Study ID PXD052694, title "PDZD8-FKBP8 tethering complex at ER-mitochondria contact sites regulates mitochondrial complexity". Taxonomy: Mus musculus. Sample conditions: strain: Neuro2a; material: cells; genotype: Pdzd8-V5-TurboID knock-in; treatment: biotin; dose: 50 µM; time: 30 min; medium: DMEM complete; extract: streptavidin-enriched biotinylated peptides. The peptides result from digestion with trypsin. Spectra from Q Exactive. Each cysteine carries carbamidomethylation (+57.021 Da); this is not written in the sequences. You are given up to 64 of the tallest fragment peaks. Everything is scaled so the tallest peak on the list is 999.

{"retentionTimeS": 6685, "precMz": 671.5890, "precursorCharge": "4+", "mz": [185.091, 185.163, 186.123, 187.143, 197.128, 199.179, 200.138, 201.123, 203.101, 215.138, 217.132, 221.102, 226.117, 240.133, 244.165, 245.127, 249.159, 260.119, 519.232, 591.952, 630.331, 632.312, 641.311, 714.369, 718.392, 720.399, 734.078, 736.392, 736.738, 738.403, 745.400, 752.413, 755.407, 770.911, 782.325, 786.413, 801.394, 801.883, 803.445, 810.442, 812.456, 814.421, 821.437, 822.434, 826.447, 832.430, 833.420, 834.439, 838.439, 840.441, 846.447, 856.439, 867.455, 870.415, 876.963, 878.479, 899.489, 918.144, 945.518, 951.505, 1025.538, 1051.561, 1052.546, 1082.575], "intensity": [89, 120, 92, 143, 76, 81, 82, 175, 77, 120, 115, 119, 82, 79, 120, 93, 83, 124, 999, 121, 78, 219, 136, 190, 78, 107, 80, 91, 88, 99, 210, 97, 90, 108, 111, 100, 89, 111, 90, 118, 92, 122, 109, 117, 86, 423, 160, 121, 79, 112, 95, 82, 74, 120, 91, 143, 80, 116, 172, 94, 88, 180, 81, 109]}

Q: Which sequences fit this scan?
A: FPTECFFLTLHAHHLSILPSCR (almost certain, 99%)

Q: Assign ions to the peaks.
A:
m/z 519.232: y_4
m/z 832.430: y_7
m/z 632.312: y_5
m/z 745.400: y_6
m/z 714.369: y_12++
m/z 945.518: y_8
m/z 260.119: y_4++
m/z 814.421: y_7-H2O
m/z 217.132: a_2
m/z 782.325: b_6
m/z 821.437: y_14++
m/z 1082.575: y_9
m/z 770.911: y_13++
m/z 951.505: y_16++
m/z 245.127: b_2